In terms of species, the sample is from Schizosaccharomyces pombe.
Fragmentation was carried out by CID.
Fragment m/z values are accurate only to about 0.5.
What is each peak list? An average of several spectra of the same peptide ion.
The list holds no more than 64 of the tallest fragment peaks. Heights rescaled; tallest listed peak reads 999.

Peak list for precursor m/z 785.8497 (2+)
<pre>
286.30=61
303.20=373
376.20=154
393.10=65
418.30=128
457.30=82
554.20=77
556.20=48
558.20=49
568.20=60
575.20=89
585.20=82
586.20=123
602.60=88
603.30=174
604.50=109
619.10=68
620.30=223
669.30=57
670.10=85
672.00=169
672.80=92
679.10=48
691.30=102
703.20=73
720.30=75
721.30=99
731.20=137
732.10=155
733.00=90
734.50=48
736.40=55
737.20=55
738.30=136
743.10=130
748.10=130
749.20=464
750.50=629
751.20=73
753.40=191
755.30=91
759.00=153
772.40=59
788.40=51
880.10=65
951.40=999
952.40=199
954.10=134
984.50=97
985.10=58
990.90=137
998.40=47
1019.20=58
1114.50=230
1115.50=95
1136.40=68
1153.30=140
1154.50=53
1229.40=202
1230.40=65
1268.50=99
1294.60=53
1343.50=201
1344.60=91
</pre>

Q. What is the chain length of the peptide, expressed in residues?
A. Its length is 12 residues.

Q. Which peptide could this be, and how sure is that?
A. NLNDYYPSWDQR
Confidence: high

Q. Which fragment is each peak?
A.
  286.30 y2-17
  303.20 y2
  418.30 y3
  457.30 b4
  586.20 y4-18
  603.30 b5-17
  620.30 b5
  691.30 y5
  755.30 a6
  788.40 y6
  951.40 y7
  952.40 y7 M+1
  1114.50 y8
  1115.50 y8 M+1
  1136.40 b9-17
  1153.30 b9
  1154.50 b9 M+1
  1229.40 y9
  1230.40 y9 M+1
  1268.50 b10
  1343.50 y10
  1344.60 y10 M+1

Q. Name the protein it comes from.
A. Dolichyl-phosphate-mannose--protein mannosyltransferase 1 (ogm1, O13898), residues 762 to 773.

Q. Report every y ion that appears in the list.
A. y2, y3, y5, y6, y7, y8, y9 and y10.